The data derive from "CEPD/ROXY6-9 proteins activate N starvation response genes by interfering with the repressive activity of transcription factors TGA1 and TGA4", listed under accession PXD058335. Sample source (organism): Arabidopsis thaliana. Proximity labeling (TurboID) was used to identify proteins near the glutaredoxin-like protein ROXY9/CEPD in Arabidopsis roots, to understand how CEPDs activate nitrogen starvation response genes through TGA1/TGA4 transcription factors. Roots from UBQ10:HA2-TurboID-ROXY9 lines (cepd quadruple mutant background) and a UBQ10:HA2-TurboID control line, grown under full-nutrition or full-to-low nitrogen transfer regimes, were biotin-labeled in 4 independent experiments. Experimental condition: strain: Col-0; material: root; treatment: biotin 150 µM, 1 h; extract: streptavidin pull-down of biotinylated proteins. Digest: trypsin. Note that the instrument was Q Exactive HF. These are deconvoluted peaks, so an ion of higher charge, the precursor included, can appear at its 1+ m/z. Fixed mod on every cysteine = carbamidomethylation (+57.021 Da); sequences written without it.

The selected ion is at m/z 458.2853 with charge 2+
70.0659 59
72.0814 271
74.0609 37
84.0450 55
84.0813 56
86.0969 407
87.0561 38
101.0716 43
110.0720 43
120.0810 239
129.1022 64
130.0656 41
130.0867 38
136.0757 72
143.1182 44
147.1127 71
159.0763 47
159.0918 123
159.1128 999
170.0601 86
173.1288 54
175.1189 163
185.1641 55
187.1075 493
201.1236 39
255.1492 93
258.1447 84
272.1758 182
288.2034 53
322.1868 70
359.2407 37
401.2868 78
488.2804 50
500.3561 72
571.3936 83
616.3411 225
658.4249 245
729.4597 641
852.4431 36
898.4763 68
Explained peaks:
175.1189 → y1
288.2034 → y2
401.2868 → y3
500.3561 → y4
571.3936 → y5
658.4249 → y6
729.4597 → y7
187.1075 → b2
258.1447 → b3
159.1128 → a2
159.0763 → internal AS
72.0814 → imm(V)
86.0969 → imm(L/I)
Peptide candidates:
  SVASAVLLR: 0.99
Mods: none; Formula: C40H74N12O12; Mass error: +1.2 ppm; Matched intensity: 64%; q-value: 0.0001; Measured neutral mass: 914.556 Da